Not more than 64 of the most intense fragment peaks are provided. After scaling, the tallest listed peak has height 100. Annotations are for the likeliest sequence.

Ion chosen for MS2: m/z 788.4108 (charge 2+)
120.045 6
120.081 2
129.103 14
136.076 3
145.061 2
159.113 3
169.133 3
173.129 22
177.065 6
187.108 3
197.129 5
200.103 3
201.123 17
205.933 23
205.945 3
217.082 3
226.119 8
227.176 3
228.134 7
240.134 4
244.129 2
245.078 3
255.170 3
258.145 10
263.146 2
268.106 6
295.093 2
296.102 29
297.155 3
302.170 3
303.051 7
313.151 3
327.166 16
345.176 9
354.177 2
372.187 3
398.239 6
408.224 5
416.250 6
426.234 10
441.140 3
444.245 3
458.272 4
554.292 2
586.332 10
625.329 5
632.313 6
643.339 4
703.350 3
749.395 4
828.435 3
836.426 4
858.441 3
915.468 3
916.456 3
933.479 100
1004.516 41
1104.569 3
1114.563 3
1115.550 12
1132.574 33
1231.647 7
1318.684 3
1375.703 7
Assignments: y3 +PVS (302.170); y4 +R (458.272); y6 +GA (586.332); y7 +Y (749.395); y8 +S (836.426); y9 +P (933.479); y10 +A (1004.516); y11 +Q (1132.574); y12 +V (1231.647); y13 +S (1318.684); y14 +G (1375.703); b2 +SL (201.123); b3 +G (258.145); b4 +S (345.176); b5 +V (444.245); b7 +QA (643.339); y2-H2O (187.108); y9-H2O (915.468); y9-NH3 (916.456); y11-H2O (1114.563); y11-NH3 (1115.550); b3-H2O (240.134); b4-H2O (327.166); b5-H2O (426.234); b6-H2O (554.292); b7-H2O (625.329); a2 (173.129); a5 (416.250); int. GS (145.061); int. PV-CO (169.133); int. PV (197.129); int. QA (200.103); int. GSV-H2O (226.119); int. VQ (228.134); int. GSV (244.129); int. QAP (297.155); int. GSVQ (372.187); int. PSYGAR (632.313); immonium Y (136.076)
Best hit: SLGSVQAPSYGARPVS
Confidence: near certain
PTMs: none; Molecular formula: C68H110N20O23; Mass error: +1.1 ppm; Explained intensity: 73%; Bonds covered: 11 of 15; Source protein: Keratin, type I cytoskeletal 18 (KRT18, P05783); Neutral mass: 1574.807 Da; Termini: one end was not made by the enzyme; Order not shown by the fragments: S1-L2, G11-A12, P14-S16

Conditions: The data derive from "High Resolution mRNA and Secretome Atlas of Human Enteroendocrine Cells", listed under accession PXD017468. organism=Homo sapiens. Recorded for this sample: material: organoid conditioned medium; treatment: forskolin; dose: 10 µM; time: 24 h secretion after 5 days differentiation; extract: 10 kDa filtrate, endogenous peptides. Protease: trypsin. Fragmentation by HCD; spectra measured on Q Exactive HF.